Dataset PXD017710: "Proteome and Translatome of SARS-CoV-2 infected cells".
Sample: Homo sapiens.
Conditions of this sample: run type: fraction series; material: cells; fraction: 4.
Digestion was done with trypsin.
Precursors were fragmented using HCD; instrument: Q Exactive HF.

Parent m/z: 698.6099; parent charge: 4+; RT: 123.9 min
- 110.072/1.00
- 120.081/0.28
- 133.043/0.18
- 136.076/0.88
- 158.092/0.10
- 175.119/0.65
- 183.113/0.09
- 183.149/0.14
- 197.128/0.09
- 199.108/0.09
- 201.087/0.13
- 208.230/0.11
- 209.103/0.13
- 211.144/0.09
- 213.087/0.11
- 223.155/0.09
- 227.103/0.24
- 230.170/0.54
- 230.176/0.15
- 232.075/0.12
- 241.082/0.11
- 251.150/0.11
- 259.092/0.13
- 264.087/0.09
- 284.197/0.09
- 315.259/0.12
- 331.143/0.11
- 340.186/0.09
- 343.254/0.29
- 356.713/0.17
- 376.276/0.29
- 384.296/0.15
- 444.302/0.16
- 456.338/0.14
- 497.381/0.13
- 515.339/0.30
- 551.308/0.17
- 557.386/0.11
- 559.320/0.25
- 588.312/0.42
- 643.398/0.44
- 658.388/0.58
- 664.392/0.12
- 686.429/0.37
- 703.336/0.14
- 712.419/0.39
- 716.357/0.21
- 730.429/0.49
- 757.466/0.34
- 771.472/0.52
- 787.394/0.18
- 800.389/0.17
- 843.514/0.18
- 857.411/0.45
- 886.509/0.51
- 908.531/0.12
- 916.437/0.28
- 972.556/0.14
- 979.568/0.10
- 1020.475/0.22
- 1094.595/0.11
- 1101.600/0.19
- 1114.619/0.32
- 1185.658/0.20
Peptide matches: {"[TMT6plex]-ITAQSIEELC[Carbamidomethyl]AVNLYGPDAQVDR": "99%"}
Share of listed intensity explained: 43%; Bonds covered: 14 of 22; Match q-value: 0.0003; Neutral mass: 2790.410 Da
Peak identities: [(133.043, "imm. C(cam)"), (136.076, "imm. Y"), (158.092, "y1-NH3"), (175.119, "y1"), (230.170, "intact tag"), (315.259, "a1"), (331.143, "int(C[Carbamidomethyl]AV)"), (343.254, "b1"), (444.302, "b2"), (515.339, "b3"), (588.312, "y5"), (643.398, "b4"), (703.336, "y6"), (712.419, "b5-H2O"), (730.429, "b5"), (800.389, "y7"), (843.514, "b6"), (857.411, "y8"), (972.556, "b7"), (1020.475, "y9"), (1101.600, "b8")]
Probably co-isolated: [TMT6plex]-ILTEAEIDAHLVALAER, 3+, precursor 698.40. Ions: b2 456.338, b3 557.386, y5 559.320, y6 658.388, b4 686.429, b5 757.466, y7 771.472, b6 886.509, y8 908.531, y9 979.568, y10 1094.595, b8 1114.619, b9 1185.658